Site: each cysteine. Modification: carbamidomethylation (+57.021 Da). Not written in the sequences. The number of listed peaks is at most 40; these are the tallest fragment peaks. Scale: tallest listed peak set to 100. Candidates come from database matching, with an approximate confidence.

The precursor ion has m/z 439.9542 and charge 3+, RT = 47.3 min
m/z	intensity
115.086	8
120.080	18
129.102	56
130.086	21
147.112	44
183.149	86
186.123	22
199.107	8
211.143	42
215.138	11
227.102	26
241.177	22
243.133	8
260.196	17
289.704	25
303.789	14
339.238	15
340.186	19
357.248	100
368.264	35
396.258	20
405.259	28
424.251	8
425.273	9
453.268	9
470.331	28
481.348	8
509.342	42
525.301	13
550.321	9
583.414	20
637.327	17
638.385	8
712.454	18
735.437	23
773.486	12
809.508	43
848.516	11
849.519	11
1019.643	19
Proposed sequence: LGKPIPEILPIK
How sure: 99%
Also possible: none in contention
Elemental formula: C64H112N14O15
Explained intensity: 84%
Backbone bonds with an ion: 9 of 11
Source protein: Zinc finger RNA-binding protein-like (LOC116290562, A0A6P8HAJ9)
Precursor neutral mass: 1316.841 Da
Identified fragments: 147.112 (y1 +K), 260.196 (y2 +I), 357.248 (y3 +P), 470.331 (y4 +L), 583.414 (y5 +I), 712.454 (y6 +E), 809.508 (y7 +P), 405.259 (y7^2), 1019.643 (y9 +PI), 396.258 (b4), 509.342 (b5 +I), 735.437 (b7 +PE), 848.516 (b8 +I), 129.102 (y1-H2O), 130.086 (y1-NH3), 339.238 (y3-H2O), 368.264 (a4), 481.348 (a5), 183.149 (int PI-CO), 186.123 (int GK), 199.107 (int PE-CO), 211.143 (int PI), 215.138 (int EI-CO), 227.102 (int PE), 243.133 (int EI), 340.186 (int IPE), 453.268 (int IPEI), 550.321 (int PIPEI), 849.519 (b8 iso1)

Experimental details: The sample material stems from Actinia fragacea. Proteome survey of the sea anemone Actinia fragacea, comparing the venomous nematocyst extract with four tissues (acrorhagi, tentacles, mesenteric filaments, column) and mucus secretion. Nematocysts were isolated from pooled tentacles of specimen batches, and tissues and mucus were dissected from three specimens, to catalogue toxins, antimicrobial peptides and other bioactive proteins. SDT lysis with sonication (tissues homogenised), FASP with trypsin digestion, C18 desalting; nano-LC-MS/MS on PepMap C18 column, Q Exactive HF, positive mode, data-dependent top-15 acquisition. For digestion, trypsin was used. The fragmentation method was HCD, and the measurements were made on Q Exactive HF.